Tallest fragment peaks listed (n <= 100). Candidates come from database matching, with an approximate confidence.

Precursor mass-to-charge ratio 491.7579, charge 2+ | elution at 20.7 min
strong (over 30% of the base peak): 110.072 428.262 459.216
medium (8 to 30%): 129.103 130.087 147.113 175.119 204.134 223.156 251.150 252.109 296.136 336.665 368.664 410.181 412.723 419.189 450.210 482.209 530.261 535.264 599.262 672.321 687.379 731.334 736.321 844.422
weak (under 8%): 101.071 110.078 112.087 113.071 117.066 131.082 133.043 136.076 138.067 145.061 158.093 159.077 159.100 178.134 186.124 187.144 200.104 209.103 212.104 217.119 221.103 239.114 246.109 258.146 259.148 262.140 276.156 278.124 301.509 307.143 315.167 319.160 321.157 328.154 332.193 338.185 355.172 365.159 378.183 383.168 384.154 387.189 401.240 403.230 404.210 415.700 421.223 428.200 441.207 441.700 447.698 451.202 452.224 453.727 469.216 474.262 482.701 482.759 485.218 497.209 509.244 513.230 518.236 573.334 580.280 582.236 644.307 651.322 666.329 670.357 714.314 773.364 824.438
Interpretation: SAHNVAAQGK - almost certain
Elemental formula: C40H67N15O14; Theoretical neutral mass: 981.4992 Da; Precursor mass error: +2.1 ppm; Matched intensity: 35%; Cleavages seen: 8 of 9
Identified fragments: Imm-Q at 101.071, Imm-H at 110.072, y(1)-18 at 129.103, y(1)-17 at 130.087, a(2) at 131.082, y(1) at 147.113, b(2) at 159.077, y(2)-18 at 186.124, y(2) at 204.134, b(3)-18 at 278.124, b(3) at 296.136, y(3)-17 at 315.167, y(3) at 332.193, y(4) at 403.230, y(8)-17^2+ at 404.210, b(4) at 410.181, y(8)^2+ at 412.723, y(5) at 474.262, b(5) at 509.244, y(6) at 573.334, b(6) at 580.280, b(7) at 651.322, y(7)-17 at 670.357, y(7) at 687.379, y(8) at 824.438

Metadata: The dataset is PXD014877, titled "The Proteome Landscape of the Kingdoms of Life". Sample details: organism: Gallus gallus; fraction: high-pH fraction 7. Protease: trypsin. Recorded with HCD fragmentation (instrument: Q Exactive).